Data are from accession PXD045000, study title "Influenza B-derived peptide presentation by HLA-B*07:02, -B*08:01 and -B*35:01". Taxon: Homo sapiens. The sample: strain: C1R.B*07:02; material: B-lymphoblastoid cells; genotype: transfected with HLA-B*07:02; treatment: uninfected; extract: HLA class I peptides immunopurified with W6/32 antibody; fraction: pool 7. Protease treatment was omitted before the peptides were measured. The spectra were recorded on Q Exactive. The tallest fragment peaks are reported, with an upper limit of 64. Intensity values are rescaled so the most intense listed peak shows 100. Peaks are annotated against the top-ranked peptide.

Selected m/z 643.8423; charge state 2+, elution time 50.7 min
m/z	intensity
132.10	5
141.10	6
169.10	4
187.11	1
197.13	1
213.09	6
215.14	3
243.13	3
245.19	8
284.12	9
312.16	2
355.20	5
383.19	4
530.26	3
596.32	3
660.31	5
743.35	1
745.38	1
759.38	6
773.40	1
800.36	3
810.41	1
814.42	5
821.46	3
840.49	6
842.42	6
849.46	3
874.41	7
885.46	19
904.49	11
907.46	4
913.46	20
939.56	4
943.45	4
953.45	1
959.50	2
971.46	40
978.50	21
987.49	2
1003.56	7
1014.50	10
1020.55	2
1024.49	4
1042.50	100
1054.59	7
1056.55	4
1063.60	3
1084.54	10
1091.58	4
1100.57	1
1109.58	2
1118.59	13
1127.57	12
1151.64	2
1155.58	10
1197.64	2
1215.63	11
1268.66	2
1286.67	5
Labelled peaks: 132.10: y1 +L; 245.19: y2 +I; 904.49: y8; 1003.56: y9 +V; 1118.59: y10 +D; 1215.63: y11 +P; 169.10: b2 +AP; 284.12: b3 +D; 383.19: b4 +V; 596.32: b6 +GR; 743.35: b7 +M(+15.99); 913.46: b9 +GI; 1042.50: b10 +E; 1155.58: b11 +I; 840.49: y8-CH4SO; 939.56: y9-CH4SO; 1054.59: y10-CH4SO; 1100.57: y10-H2O; 1151.64: y11-CH4SO; 1197.64: y11-H2O; 849.46: b9-CH4SO; 978.50: b10-CH4SO; 1024.49: b10-H2O; 1091.58: b11-CH4SO; 141.10: a2; 355.20: a4; 885.46: a9; 1014.50: a10; 1286.67: prec; 213.09: int PD; 215.14: int IE-CO; 243.13: int IE; 312.16: int PDV
Candidate: APDVGRM(+15.99)GIEIL
Confidence: confident
Modifications: oxidation on M7
Bonds covered: 9 of 11
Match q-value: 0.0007
Protein's organism: Homo sapiens
Stretches of unproven order: G5-R6, G8-I9